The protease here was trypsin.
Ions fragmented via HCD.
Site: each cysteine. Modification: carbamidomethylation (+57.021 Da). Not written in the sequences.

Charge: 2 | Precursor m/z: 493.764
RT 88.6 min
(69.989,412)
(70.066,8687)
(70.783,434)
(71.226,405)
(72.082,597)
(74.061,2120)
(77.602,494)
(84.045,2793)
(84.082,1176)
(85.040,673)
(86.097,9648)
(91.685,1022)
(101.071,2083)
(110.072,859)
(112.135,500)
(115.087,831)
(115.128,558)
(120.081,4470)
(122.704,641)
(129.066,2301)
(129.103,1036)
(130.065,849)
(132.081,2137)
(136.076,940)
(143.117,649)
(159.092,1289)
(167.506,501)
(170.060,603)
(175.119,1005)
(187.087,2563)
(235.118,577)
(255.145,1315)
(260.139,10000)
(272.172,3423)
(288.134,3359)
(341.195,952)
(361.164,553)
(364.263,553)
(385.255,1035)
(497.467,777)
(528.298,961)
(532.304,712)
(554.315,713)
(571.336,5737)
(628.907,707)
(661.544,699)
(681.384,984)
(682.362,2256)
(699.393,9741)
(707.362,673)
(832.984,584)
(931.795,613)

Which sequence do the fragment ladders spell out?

The precursor at m/z 493.764 with charge 2+ has a neutral mass of 985.513 Da.

Reading from the C-terminal end, the y series starts at water plus a proton (19.018):
y1 175.119: +156.101 = R
y2 272.172: +97.053 = P
y3 385.255: +113.083 = L/I
y4 571.336: +186.081 = W
y5 699.393: +128.057 = Q
Subtracting the last y ion from MH+: 287.13 = possibly M + R, or T + W (order not shown)

Partial sequence: <gap 287.13>QWLPR. I and L are not distinguished.

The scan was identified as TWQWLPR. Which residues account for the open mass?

287.13 Da is TW, whose residues add up to 287.127.
Peptide mass: 985.513 Da (calculated).

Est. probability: 0.99
Peaks accounted for: 70.066 imm. P | 74.061 a1+ | 84.045 imm. Q-NH3 | 86.097 imm. L/I | 101.071 imm. Q | 159.092 imm. W | 175.119 y1+ | 255.145 y2-NH3+ | 260.139 a2+ | 272.172 y2+ | 288.134 b2+ | 385.255 y3+ | 571.336 y4+ | 682.362 y5-NH3+ | 699.393 y5+